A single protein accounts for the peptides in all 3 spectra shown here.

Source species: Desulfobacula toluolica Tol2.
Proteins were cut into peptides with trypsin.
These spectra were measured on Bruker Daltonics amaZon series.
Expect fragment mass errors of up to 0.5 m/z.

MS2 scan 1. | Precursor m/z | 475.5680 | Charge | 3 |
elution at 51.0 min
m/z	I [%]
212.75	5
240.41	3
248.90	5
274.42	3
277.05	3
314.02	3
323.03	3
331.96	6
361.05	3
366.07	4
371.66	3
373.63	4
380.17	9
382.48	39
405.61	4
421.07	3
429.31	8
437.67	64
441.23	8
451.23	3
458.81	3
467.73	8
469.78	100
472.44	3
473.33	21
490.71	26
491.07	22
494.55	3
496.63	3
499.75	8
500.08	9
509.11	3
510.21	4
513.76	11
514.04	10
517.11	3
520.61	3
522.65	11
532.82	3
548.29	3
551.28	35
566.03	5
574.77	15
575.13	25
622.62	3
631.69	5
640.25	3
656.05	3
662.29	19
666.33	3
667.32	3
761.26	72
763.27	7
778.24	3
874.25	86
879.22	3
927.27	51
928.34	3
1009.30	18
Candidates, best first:
1) YLRDNPDAVSFK (0.99)
Explained peaks: 551.28 -> y5+, 666.33 -> y6+, 763.27 -> y7+, 382.48 -> y7++, 496.63 -> y9++, 575.13 -> y10++, 548.29 -> b4+, 662.29 -> b5+, 380.17 -> b6++, 874.25 -> b7+, 437.67 -> b7++, 473.33 -> b8++, 522.65 -> b9++, 513.76 -> b9-H2O++, 469.78 -> p-H2O+++

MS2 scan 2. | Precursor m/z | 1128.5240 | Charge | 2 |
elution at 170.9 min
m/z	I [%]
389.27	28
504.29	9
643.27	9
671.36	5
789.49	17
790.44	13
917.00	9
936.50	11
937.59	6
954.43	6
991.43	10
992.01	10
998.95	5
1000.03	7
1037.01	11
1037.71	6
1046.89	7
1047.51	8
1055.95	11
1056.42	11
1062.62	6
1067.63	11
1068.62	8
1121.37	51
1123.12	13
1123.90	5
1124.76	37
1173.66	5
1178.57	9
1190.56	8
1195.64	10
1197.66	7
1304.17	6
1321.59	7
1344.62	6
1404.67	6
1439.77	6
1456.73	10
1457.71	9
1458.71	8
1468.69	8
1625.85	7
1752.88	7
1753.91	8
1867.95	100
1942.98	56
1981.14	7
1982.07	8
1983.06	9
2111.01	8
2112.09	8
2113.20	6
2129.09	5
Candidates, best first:
1) ALEILMENFQMFREDLEK (0.99)
Explained peaks: 389.27 -> y3+, 504.29 -> y4+, 789.49 -> y6+, 936.50 -> y7+, 1067.63 -> y8+, 1195.64 -> y9+, 1456.73 -> y11+, 1942.98 -> y15+, 671.36 -> b6+, 1752.88 -> b14+, 1867.95 -> b15+, 1981.14 -> b16+, 1178.57 -> y9-NH3+, 937.59 -> y7+ M+1, 1068.62 -> y8+ M+1, 1457.71 -> y11+ M+1, 1753.91 -> b14+ M+1, 1982.07 -> b16+ M+1

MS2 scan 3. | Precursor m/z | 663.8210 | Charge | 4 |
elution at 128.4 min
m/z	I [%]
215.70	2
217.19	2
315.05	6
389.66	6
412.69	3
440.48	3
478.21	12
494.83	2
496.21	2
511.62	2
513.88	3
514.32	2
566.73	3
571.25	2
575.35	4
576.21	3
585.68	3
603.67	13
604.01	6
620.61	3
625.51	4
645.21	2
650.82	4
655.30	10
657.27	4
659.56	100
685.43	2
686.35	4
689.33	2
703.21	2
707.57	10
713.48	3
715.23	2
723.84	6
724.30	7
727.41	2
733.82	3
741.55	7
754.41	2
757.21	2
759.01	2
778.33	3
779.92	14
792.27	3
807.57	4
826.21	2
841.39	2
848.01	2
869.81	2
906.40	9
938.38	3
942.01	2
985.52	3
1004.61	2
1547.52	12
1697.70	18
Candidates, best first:
1) SGAVAQGLSAINTYIGENKPEDYVR (0.99)
Explained peaks: 778.33 -> y6+, 389.66 -> y6++, 906.40 -> y7+, 575.35 -> y9++, 603.67 -> y10++, 792.27 -> y13++, 1697.70 -> y14+, 779.92 -> y21+++, 315.05 -> b4+, 514.32 -> b6+, 571.25 -> b7+, 478.21 -> b11++, 585.68 -> b13++, 723.84 -> b15++, 707.57 -> y19-H2O+++, 754.41 -> b9-NH3+, 659.56 -> p-H2O++++

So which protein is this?
AprA: adenylylsulfate reductase, alpha subunit (aprA, K0ND09).

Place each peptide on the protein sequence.
SGAVAQGLSAINTYIGENKPEDYVR (63-87), YLRDNPDAVSFK (478-489), ALEILMENFQMFREDLEK (553-570).

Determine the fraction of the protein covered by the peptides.
covered=55; length=652 residues; coverage=8%